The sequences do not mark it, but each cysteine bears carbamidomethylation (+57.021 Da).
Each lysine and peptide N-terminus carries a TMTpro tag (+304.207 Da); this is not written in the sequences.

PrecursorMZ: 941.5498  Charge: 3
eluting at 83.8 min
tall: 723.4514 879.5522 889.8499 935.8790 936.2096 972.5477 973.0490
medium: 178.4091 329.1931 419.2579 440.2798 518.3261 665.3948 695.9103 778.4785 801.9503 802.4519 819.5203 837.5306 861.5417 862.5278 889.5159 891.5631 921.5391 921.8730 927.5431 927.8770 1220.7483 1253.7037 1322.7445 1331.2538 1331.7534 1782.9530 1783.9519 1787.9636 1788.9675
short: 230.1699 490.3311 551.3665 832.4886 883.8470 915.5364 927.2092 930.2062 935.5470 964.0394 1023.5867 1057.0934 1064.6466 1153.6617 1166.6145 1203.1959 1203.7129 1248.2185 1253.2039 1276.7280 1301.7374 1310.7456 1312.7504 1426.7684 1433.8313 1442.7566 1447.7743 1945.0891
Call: NVFIIGATNRPDIIDPAILRPGR (0.90)
Modifications: only the fixed ones
Elemental formula: C121[13C]7H213N35[15N]2O34
Mass error: +0.9 ppm
Explained intensity: 53%
Bond coverage: 9 of 22
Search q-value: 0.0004
From protein: Transitional endoplasmic reticulum ATPase (VCP, P55072)
Position in protein: 616-638
Organism: Homo sapiens
Precursor neutral mass: 2821.628 Da
Order taken from the database: G6-R10, P11-D12, I13-D15, P16-R20, P21-R23
Annotated peaks:
y(3)	329.19
y(8)	879.55
y(8)^2	440.28
y(11)	1220.75
b(1)	419.26
b(2)	518.33
b(3)	665.39
b(4)	778.48
b(5)	891.56
b(10)^2	695.91
b(12)^2	801.95
b(15)^2	972.55
y(8)-NH3	862.53
y(11)-NH3	1203.71
b(15)-NH3^2	964.04
a(2)	490.33
precursor-H2O^3	935.55
precursor-NH3^3	935.88
int. PAILR	551.37
b(12)^2 iso1	802.45
precursor-NH3^3 iso1	936.21
b(15)^2 iso1	973.05

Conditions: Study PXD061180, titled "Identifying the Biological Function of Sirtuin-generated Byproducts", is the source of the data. The sample is from Homo sapiens. The sample: strain: HCT116; material: cell lysate; extract: soluble fraction after 48-58 °C heat gradient; multiplexed treatments: water control, O-acetyl-ADP-ribose, ADP-ribose, nicotinamide, NAD, AMP (1 mM each). Cleavage enzyme: trypsin. Fragment spectra were generated by HCD and measured on Orbitrap Fusion Lumos.